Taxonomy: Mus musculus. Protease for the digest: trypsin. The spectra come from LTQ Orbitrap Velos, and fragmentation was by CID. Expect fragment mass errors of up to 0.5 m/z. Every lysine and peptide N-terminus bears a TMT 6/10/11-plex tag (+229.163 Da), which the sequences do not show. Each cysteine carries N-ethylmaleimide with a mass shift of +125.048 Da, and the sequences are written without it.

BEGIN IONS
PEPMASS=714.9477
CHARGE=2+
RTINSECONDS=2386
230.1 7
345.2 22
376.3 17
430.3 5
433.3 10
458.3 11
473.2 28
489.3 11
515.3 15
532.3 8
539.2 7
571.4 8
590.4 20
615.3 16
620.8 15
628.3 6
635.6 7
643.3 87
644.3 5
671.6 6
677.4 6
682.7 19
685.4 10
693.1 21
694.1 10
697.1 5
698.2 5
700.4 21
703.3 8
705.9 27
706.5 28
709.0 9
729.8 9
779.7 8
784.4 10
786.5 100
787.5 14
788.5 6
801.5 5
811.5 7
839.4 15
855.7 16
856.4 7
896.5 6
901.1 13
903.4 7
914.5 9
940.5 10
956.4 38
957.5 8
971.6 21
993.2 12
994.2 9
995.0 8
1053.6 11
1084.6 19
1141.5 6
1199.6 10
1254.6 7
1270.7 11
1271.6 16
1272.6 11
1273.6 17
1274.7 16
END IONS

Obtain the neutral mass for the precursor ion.
Using (m/z − 1.00728) × 2, the mass is 1427.881 Da.

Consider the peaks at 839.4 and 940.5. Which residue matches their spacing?
The two peaks differ by 101.1; this matches threonine (T), residue mass 101.0.

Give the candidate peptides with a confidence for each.
DLGQPVTLK - 0.99

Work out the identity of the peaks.
786.5  y5+
643.3  b4+
705.9  precursor-H2O++
345.2  b1+
971.6  y7+
590.4  y3+
1084.6  y8+
376.3  y1+
615.3  a4+
515.3  b3+
839.4  b6+
787.5  y5+ M+1
1053.6  b8+
458.3  b2+
489.3  y2+
940.5  b7+
914.5  y6+
811.5  a6+
671.6  y4-H2O+
896.5  y6-H2O+
644.3  b4+ M+1
430.3  a2+

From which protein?
Hormone-sensitive lipase (Lipe, P54310), residues 709 to 717.